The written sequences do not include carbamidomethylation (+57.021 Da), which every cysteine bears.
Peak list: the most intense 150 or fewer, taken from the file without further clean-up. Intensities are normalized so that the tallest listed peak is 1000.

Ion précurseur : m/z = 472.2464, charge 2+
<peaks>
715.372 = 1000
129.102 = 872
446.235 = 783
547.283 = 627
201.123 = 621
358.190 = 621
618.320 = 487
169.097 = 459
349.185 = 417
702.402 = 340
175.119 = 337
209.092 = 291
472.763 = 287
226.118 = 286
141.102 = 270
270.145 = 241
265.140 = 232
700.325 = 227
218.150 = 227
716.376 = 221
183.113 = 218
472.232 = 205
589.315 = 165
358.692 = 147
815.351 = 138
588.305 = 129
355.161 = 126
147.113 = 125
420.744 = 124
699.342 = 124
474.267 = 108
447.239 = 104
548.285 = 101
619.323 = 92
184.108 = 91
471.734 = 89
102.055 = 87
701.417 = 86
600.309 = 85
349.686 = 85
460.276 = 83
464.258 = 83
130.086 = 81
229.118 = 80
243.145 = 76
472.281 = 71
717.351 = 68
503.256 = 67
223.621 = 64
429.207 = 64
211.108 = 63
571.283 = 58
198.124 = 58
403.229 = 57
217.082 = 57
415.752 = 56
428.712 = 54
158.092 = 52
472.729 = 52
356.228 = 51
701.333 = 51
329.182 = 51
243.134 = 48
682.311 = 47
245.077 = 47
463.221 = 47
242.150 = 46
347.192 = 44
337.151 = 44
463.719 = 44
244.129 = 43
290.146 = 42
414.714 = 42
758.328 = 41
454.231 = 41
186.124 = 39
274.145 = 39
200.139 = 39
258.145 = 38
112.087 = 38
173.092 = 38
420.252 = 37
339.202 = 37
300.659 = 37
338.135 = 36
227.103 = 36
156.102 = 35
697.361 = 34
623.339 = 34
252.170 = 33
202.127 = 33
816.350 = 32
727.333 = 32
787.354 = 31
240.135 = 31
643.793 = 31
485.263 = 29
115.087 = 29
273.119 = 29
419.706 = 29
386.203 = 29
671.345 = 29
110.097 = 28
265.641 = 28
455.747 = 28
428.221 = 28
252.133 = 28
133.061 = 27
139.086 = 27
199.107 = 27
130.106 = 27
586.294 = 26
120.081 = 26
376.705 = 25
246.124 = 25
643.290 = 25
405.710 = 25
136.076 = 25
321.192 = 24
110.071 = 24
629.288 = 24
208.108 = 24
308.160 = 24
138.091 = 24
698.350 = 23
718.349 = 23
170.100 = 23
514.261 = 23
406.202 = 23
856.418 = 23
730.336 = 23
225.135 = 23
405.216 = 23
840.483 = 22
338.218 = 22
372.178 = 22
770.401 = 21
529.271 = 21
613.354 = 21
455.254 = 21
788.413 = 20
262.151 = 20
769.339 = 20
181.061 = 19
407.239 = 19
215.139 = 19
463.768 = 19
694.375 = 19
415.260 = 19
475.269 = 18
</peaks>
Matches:
#1 EVPATPSSR, 0.99
Mods: none; Elemental formula: C39H66N12O15; Monoisotopic mass: 942.4771 Da; Error: +1.3 ppm; Matched intensity: 51%; Bond coverage: 7 of 8; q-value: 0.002; Source protein: Nascent polypeptide-associated complex subunit alpha, muscle-specific form (NACA, E9PAV3); Position in protein: 1515-1523; Species: Homo sapiens; Order taken from the database: E1-V2
Fragment ions: 175.119 y1 | 262.151 y2 | 349.185 y3 | 446.235 y4 | 223.621 y4^2 | 547.283 y5 | 274.145 y5^2 | 618.320 y6 | 715.372 y7 | 358.190 y7^2 | 229.118 b2 | 158.092 y1-NH3 | 428.221 y4-H2O | 429.207 y4-NH3 | 529.271 y5-H2O | 265.140 y5-H2O^2 | 600.309 y6-H2O | 300.659 y6-H2O^2 | 697.361 y7-H2O | 698.350 y7-NH3 | 211.108 b2-H2O | 308.160 b3-H2O | 102.055 a1 | 201.123 a2 | 141.102 int PA-CO | 169.097 int PA | 173.092 int AT | 199.107 int TP | 252.133 int PAT-H2O | 270.145 int PAT | 454.231 int PATPS | 112.087 R-NH3 immonium | 170.100 int PA iso1 | 202.127 a2 iso1 | 265.641 y5-H2O^2 iso1 | 358.692 y7^2 iso1 | 447.239 y4 iso1 | 548.285 y5 iso1 | 619.323 y6 iso1 | 716.376 y7 iso1

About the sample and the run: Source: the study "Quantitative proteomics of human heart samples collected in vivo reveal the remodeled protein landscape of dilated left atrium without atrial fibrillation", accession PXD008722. The sample was obtained from Homo sapiens. Protease: trypsin. Run on Q Exactive, fragmented with HCD.